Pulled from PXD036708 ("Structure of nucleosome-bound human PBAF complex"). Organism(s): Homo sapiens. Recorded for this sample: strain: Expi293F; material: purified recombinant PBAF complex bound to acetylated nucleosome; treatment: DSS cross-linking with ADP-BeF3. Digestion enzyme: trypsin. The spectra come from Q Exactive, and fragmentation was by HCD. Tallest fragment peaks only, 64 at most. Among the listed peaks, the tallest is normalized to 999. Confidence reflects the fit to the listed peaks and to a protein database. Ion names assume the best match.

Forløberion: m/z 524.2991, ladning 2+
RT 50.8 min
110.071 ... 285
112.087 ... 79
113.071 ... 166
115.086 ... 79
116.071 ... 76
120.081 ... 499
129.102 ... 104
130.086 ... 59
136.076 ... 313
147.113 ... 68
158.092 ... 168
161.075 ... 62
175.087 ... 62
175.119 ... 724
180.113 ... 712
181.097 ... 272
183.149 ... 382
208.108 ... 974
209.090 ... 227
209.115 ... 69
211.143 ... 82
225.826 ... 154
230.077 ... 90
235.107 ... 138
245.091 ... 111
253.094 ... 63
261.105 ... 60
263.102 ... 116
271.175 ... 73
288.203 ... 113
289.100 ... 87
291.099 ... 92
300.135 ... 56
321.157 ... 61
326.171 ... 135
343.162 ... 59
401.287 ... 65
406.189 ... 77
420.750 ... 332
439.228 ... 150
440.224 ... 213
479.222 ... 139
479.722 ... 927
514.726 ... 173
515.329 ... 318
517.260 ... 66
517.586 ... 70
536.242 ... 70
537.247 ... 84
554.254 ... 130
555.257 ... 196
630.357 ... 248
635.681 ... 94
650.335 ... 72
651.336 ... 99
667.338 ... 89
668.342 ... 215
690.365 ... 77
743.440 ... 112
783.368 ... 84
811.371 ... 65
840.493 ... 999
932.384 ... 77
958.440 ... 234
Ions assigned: no assignments
Proposed sequence: unidentified